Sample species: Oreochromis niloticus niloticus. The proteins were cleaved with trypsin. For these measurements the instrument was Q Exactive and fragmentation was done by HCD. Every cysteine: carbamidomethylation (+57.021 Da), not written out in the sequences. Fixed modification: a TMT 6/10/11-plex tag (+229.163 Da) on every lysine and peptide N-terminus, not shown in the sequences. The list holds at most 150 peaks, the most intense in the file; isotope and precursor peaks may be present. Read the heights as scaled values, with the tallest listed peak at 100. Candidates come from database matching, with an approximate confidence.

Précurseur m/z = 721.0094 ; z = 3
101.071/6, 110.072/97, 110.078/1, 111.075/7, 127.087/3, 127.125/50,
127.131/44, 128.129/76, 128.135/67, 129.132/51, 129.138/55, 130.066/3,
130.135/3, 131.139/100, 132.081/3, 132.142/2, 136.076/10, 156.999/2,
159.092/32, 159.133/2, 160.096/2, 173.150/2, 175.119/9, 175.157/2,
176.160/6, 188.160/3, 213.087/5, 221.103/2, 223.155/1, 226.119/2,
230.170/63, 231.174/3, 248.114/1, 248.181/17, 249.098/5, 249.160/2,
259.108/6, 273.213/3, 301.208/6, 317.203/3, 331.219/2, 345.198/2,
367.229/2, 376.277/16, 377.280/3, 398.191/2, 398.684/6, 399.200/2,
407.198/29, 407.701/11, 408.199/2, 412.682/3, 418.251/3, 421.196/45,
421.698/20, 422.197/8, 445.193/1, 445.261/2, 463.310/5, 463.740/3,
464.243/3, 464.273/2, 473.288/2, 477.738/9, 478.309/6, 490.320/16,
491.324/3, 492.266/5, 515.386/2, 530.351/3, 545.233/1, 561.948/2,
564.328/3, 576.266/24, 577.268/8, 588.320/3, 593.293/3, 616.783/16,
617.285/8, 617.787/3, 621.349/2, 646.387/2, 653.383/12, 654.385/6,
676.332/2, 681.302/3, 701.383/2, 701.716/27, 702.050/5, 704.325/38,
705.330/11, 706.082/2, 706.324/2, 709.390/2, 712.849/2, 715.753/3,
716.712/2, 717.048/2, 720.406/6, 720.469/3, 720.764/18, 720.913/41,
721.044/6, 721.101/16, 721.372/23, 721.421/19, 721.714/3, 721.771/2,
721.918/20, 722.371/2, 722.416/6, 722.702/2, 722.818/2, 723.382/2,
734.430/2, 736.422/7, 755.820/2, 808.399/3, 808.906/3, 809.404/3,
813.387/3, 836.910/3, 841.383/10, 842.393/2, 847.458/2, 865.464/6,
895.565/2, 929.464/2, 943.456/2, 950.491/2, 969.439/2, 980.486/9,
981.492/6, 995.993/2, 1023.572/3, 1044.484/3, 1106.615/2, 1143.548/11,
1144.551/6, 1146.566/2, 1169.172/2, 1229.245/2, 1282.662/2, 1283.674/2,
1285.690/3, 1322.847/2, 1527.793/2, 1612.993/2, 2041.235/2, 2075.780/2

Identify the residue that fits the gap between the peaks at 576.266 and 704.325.
Gap 128.059: glutamine (Q), residue mass 128.059.

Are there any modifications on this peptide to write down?
Yes, it carries oxidation on M10.

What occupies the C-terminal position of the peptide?
K (lysine).

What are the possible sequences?
ACDQHLYDEM[Oxidation]YNK, almost certain

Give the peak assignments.
131.14 tag reporter | 110.07 imm(H) | 128.13 tag reporter | 128.14 tag reporter | 230.17 cleaved tag | 129.14 tag reporter | 129.13 tag reporter | 127.13 tag reporter | 421.20 b5++ | 127.13 tag reporter | 704.33 b4 | 576.27 b3 | 421.70 b5++ 13C | 376.28 y1 | 616.78 b8++ | 490.32 y2 | 653.38 y3 | 705.33 b4 13C | 1143.55 y7-CH4SO | 841.38 b5 | 136.08 imm(Y) | 980.49 y6-CH4SO | 477.74 b6++ | 422.20 b5++ 13C2 | 577.27 b3 13C | 617.29 b8++ 13C | 736.42 y4-CH4SO | 111.08 imm(H) 13C | 301.21 b1 | 865.46 y5-CH4SO | 981.49 y6-CH4SO 13C | 101.07 imm(Q) | 654.39 y3 13C | 1144.55 y7-CH4SO 13C | 813.39 a5 | 231.17 cleaved tag 13C | 491.32 y2 13C | 130.14 tag reporter | 273.21 a1 | 1044.48 y6 | 681.30 b9++ | 412.68 b5-NH3++ | 617.79 b8++ 13C2 | 377.28 y1 13C | 676.33 a4 | 929.46 y5 | 842.39 b5 13C | 132.14 tag reporter 13C

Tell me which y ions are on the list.
y1, y2, y3, y5 and y6.

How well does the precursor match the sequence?
m/z (calc) = 721.0080; error = +1.9 ppm.

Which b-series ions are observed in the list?
b1, b3, b4, b5, b6, b8 and b9.

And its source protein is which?
DELTA-sagatoxin-Srs1a (A0A669CK02), residues 109 to 121.